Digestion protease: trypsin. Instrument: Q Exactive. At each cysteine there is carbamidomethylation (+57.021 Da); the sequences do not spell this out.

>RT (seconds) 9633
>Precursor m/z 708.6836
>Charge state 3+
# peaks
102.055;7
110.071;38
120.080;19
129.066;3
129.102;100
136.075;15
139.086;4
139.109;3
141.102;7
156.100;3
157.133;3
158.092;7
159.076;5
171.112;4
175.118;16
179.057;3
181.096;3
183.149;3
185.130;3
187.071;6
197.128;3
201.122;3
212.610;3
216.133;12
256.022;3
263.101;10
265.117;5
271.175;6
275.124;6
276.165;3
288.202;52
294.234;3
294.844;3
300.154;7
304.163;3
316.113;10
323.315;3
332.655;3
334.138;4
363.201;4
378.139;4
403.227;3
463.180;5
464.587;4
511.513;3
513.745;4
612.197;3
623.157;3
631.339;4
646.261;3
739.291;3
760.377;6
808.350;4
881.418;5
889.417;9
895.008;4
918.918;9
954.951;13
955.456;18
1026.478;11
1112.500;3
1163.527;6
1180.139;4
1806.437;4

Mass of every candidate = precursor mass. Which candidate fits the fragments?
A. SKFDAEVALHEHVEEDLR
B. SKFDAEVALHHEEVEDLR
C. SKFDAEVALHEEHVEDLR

It's B: SKFDAEVALHHEEVEDLR. For the b and y ions, the match counts are 12 for A, 14 for B and 12 for C.

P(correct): 99%
What each peak is: 288.202 -> y(2); 110.071 -> immonium H; 120.080 -> immonium F; 955.456 -> y(16)++ iso1; 175.118 -> y(1); 954.951 -> y(16)++; 216.133 -> b(2); 1026.478 -> y(8); 263.101 -> internal FD; 316.113 -> internal DAE; 889.417 -> y(7); 918.918 -> b(16)++; 102.055 -> immonium E; 158.092 -> y(1)-NH3; 300.154 -> internal AEV; 760.377 -> y(6); 275.124 -> internal HH; 271.175 -> y(2)-NH3; 1163.527 -> y(9); 187.071 -> internal DA; 881.418 -> y(15)++; 159.076 -> internal DA-CO; 463.180 -> internal FDAE; 363.201 -> b(3); 631.339 -> y(5); 334.138 -> internal FDA; 171.112 -> internal VA; 513.745 -> y(8)++; 403.227 -> y(3)